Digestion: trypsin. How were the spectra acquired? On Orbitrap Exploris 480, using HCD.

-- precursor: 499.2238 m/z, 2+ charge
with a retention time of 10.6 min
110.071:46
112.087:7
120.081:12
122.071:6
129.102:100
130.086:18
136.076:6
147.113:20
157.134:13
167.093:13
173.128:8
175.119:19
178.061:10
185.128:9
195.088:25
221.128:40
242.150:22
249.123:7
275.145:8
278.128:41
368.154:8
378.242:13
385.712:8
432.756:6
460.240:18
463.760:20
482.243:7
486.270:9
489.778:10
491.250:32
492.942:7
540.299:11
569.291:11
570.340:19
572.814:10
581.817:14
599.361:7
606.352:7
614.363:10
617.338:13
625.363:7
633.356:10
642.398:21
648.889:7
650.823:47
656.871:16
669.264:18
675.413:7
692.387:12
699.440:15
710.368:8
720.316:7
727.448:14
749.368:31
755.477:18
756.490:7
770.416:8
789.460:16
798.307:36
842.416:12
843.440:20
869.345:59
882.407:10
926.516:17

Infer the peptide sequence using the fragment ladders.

Precursor neutral mass is 996.433 Da (m/z 499.2238, charge state 2+).

y ions: C-terminus first, starting mass water plus a proton (19.018):
y1 175.119: +156.101 = R
y2 278.128: +103.009 = C
y? 669.264: +391.136 = residues left unassigned
y? 798.307: +129.043 = E
y? 869.345: +71.038 = A
Remaining mass between the last y ion and MH+: 128.10 = K

That gives KAE{391.136}CR; these steps do not settle the rest.

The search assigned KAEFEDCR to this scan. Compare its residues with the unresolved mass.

FED weighs 391.138, for the gap of 391.136.
The peptide's calculated mass is 996.433 Da.

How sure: 0.99
Identified fragments:
ion	m/z
y7	869.35
y2	278.13
y6	798.31
y1	175.12
y5	669.26
immonium F	120.08
b6	720.32
immonium R-NH3	112.09